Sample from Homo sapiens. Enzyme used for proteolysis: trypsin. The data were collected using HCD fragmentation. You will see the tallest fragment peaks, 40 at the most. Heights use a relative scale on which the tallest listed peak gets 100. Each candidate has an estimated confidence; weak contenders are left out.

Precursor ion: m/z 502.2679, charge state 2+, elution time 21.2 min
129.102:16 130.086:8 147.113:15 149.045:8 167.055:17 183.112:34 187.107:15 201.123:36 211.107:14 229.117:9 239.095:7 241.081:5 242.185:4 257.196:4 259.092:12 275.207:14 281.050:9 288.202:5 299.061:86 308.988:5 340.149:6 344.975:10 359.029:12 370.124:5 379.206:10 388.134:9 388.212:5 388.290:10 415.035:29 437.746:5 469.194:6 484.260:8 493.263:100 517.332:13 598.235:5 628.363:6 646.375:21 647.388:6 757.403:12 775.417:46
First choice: EVEEEIKK
How sure: secure
Chemical formula: C43H74N10O17 | Monoisotopic mass: 1002.5233 Da | Share of listed intensity explained: 61% | Precursor neutral mass: 1002.521 Da | Order not shown by the fragments: none
Interpreted peaks:
129.102 16 y1-H2O
130.086 8 y1-NH3
147.113 15 y1
149.045 8 ?
167.055 17 ?
183.112 34 ?
187.107 15 ?
201.123 36 a2
211.107 14 b2-H2O
229.117 9 b2
239.095 7 ?
241.081 5 int EE-H2O
242.185 4 int IK
257.196 4 y2-H2O
259.092 12 int EE
275.207 14 y2
281.050 9 ?
288.202 5 ?
299.061 86 ?
308.988 5 ?
340.149 6 b3-H2O
344.975 10 ?
359.029 12 ?
370.124 5 int EEE-H2O
379.206 10 y6-H2O²⁺
388.134 9 int EEE
388.212 5 y6²⁺
388.290 10 y3
415.035 29 ?
437.746 5 y7²⁺
469.194 6 b4-H2O
484.260 8 ?
493.263 100 prec-H2O²⁺
517.332 13 y4
598.235 5 b5-H2O
628.363 6 y5-H2O
646.375 21 y5
647.388 6 ?
757.403 12 y6-H2O
775.417 46 y6